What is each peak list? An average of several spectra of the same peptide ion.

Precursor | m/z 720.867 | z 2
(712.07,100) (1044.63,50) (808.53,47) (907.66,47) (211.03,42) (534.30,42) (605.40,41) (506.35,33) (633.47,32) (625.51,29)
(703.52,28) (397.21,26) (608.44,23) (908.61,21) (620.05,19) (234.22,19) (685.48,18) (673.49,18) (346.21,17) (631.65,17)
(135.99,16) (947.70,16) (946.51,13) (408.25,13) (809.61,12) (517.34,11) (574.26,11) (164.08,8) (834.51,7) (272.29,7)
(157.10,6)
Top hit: AMGHHVTVISSSSK, probability 99%
Chemical formula: C60H101N19O20S
Intensity explained: 72%
Fragment annotation:
234.22 y2
408.25 y4
608.44 y6
808.53 y8
907.66 y9
1044.63 y10
620.05 y12²⁺
685.48 y13²⁺
397.21 b4
534.30 b5
633.47 b6
946.51 b9
506.35 a5
605.40 a6
517.34 b10²⁺ or b5-NH3
712.07 p-H2O²⁺
809.61 y8 13C
908.61 y9 13C

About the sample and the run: The specimen is from Zea mays. Fragmentation | HCD. Fragments were measured at unit resolution, so match them within 0.5 m/z.